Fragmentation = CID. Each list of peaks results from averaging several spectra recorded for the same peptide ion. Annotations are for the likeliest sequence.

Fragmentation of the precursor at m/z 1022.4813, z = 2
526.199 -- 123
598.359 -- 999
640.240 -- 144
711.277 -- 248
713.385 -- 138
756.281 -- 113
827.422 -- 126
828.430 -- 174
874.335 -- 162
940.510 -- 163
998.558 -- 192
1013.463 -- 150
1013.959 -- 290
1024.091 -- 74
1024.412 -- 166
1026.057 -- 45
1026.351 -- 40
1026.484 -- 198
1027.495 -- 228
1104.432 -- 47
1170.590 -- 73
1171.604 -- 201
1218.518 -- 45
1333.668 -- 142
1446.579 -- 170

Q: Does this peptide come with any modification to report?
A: Yes. The peptide carries the following: carbamidomethylation on C4.

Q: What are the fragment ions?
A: y5 = 598.359, y6 +D = 713.385, y7 +N = 827.422, y8 +L = 940.510, y10 +TE = 1170.590, y11 +Y = 1333.668, b4 = 526.199, b5 +N = 640.240, b6 +A = 711.277, b7 +Y = 874.335, b9 +TE = 1104.432, b12 +LND = 1446.579, precursor-H2O++ = 1013.463, precursor-NH3++ = 1013.959

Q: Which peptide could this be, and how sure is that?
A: HEVC[Carbamidomethyl]NAYTELNDPVVQR
ID confidence: 99%
Other candidates: none close

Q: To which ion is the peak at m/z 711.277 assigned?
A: m/z 711.277 is b6: the first 6 residues (HEVCNA), charge 1+.

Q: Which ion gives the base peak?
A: At m/z 598.359 the ion is y5, which denotes the last 5 residues (PVVQR), charge 1+.